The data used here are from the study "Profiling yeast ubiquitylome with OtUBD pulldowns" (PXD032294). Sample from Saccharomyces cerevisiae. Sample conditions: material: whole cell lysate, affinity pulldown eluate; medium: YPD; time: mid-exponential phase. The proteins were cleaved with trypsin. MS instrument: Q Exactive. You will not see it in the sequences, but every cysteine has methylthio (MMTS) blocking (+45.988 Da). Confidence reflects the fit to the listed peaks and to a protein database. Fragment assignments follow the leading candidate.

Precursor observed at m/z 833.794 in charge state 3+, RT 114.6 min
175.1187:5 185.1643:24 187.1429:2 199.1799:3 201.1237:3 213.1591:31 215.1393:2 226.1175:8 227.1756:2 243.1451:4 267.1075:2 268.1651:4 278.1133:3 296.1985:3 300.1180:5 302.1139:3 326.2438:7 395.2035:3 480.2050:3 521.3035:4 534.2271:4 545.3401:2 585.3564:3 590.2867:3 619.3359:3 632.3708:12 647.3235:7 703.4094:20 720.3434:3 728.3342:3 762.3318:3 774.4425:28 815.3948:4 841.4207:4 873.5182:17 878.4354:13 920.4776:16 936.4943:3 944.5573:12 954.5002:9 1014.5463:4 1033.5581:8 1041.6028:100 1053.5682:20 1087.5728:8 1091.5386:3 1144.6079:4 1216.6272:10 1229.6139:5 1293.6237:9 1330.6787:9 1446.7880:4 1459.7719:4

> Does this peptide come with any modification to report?
The answer is no.

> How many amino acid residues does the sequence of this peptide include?
24 residues in total.

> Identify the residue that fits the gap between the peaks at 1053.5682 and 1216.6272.
The peaks are 163.0590 apart, matching tyrosine (Y) with residue mass 163.0633.

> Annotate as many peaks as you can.
y1 175.1187, a2 185.1643, int II-CO 199.1799, b2 213.1591, int II 227.1756, int NK 243.1451, int EH 267.1075, int PAV 268.1651, int YN 278.1133, b3 326.2438, int HSAV 395.2035, y11++ 521.3035, y5 545.3401, y12++ 585.3564, y6 632.3708, y7 703.4094, y8 774.4425, y9 873.5182, b9-H2O 936.4943, y10 944.5573, b9 954.5002, y11 1041.6028, b10 1053.5682, y21++ 1087.5728, b11 1216.6272, b12 1330.6787, y14 1446.7880

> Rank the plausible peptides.
VIIFGEHSAVYNKPAVAASVSALR 99%